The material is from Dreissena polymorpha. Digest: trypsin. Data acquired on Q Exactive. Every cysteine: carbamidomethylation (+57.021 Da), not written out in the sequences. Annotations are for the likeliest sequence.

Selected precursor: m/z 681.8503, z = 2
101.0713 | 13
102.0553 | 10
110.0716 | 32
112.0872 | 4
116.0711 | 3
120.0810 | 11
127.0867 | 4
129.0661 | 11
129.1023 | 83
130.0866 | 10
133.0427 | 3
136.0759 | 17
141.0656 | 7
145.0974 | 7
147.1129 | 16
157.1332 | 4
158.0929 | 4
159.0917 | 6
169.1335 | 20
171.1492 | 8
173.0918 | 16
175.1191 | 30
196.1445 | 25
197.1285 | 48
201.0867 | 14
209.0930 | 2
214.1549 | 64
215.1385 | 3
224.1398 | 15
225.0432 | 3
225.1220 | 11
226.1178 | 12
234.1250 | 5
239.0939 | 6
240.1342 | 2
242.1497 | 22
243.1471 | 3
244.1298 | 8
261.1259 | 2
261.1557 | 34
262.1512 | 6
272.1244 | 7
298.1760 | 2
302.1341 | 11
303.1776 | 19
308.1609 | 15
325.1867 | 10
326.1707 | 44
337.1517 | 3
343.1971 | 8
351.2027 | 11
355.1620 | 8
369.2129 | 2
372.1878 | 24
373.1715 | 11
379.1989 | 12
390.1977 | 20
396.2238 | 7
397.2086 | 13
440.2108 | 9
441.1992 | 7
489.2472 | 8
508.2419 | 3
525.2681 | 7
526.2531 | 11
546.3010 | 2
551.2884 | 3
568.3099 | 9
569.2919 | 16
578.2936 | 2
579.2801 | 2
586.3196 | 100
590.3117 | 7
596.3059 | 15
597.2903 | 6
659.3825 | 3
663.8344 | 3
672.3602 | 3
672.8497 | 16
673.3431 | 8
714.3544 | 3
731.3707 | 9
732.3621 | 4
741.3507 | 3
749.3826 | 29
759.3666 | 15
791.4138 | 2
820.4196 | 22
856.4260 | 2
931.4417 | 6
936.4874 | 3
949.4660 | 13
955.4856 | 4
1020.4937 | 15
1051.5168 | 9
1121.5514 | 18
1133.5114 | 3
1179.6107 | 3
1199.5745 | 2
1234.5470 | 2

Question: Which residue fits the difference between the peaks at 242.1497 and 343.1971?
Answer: Delta = 101.0474; match: threonine (T) (residue mass 101.0477).

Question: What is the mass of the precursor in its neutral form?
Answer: 1361.686 Da, the result of (m/z minus 1.00728) times 2.

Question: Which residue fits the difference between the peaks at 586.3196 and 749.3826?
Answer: For a gap of 163.0630, the match is tyrosine (Y), with residue mass 163.0633.

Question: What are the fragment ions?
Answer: 147.1129: y1 +K, 261.1557: y2 +N, 390.1977: y3 +E, 586.3196: y5 +PV, 749.3826: y6 +Y, 820.4196: y7 +A, 949.4660: y8 +E, 1020.4937: y9 +A, 1121.5514: y10 +T, 242.1497: b2 +QL, 343.1971: b3 +T, 129.1023: y1-H2O, 130.0866: y1-NH3, 243.1471: y2-H2O, 244.1298: y2-NH3, 372.1878: y3-H2O, 373.1715: y3-NH3, 568.3099: y5-H2O, 569.2919: y5-NH3, 731.3707: y6-H2O, 732.3621: y6-NH3, 224.1398: b2-H2O, 225.1220: b2-NH3, 325.1867: b3-H2O, 326.1707: b3-NH3, 396.2238: b4-H2O, 397.2086: b4-NH3, 525.2681: b5-H2O, 526.2531: b5-NH3, 596.3059: b6-H2O, 597.2903: b6-NH3, 759.3666: b7-H2O, 856.4260: b8-H2O, 955.4856: b9-H2O, 101.0713: a1, 214.1549: a2, 672.8497: parent-H2O^2, 145.0974: internal-TA-CO, 169.1335: internal-PV-CO, 173.0918: internal-TA, 197.1285: internal-PV, 201.0867: internal-AE, 215.1385: internal-LT, 272.1244: internal-AEA, 302.1341: internal-TAE, 440.2108: internal-PVEN, 102.0553: immonium E, 136.0759: immonium Y

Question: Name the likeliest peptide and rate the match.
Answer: QLTAEAYPVENK - 99%
Likely also present: AIKDNYISGLNR (2+), giving 175.1191: y1, 546.3010: y5, 659.3825: y6, 936.4874: y8, 1051.5168: y9, 1179.6107: y10